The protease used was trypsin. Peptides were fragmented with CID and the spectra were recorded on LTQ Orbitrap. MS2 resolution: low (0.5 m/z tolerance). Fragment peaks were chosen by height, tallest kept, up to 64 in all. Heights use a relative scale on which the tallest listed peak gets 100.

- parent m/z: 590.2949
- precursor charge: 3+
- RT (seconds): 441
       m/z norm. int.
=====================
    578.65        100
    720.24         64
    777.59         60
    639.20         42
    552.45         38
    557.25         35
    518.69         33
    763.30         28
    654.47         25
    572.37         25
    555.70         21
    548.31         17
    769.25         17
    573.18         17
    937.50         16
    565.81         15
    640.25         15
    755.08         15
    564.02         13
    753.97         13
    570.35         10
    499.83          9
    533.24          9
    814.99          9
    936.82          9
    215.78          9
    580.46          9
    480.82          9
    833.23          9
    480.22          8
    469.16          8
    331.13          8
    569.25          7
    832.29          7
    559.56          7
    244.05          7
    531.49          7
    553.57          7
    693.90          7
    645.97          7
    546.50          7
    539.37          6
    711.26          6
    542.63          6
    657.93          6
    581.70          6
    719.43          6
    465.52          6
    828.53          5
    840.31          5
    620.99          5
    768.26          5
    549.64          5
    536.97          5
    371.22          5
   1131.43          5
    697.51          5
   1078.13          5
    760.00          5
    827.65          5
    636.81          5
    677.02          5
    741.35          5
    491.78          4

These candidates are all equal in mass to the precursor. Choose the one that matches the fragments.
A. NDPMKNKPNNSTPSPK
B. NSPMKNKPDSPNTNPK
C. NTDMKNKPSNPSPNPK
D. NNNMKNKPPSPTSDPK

C, that is, NTDMKNKPSNPSPNPK.

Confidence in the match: firm, 99%
Peak labels:
y2+ +PK	244.05
y6+	639.20
y8+ +SN	840.31
y9+ +P	937.50
y9++	469.16
y10++ +K	533.24
y12++ +KN	654.47
y13++ +M	720.24
y14++ +D	777.59
y14+++	518.69
y15+++ +T	552.45
b3+ +NTD	331.13
b7+	832.29
b10++ +PSN	565.81
b12++ +PS	657.93
b14++ +PN	763.30
b5-H2O+	572.37
b9-H2O++	499.83
b10-H2O++ or b10-NH3++	557.25
y6+ isotope	640.25